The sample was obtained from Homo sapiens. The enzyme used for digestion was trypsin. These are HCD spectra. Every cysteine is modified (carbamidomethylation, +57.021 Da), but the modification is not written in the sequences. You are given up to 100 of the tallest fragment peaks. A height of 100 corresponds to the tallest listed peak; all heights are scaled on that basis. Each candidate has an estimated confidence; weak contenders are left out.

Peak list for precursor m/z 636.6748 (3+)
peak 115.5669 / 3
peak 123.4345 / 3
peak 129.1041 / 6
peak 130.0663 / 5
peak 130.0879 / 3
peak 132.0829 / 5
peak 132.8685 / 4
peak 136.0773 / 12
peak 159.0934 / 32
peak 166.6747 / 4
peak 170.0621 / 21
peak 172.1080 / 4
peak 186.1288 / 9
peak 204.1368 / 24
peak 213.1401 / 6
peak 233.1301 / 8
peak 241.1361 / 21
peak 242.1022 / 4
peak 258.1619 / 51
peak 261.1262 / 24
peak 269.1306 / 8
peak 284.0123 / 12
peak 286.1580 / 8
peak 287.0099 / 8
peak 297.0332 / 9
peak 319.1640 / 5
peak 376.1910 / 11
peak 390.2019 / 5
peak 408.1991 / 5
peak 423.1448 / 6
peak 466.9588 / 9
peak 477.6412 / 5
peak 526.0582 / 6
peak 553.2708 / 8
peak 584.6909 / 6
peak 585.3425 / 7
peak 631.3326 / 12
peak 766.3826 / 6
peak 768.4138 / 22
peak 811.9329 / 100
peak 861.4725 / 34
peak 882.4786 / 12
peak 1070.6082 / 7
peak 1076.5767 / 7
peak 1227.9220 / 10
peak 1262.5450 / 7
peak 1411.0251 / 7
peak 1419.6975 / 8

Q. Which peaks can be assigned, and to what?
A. 204.14 is y2 +GK, 319.16 is y3 +D, 390.20 is y4 +A, 553.27 is y5 +Y, 766.38 is y7 +NV, 768.41 is y14 2+, 811.93 is y15 2+ +S, 861.47 is y16 2+ +V, 286.16 is b2 +WV, 129.10 is y1-H2O, 130.09 is y1-NH3, 258.16 is a2, 136.08 is imm. Y, 159.09 is imm. W

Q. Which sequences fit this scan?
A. WVSSSLRQVVNVYADGK (confidence 99%)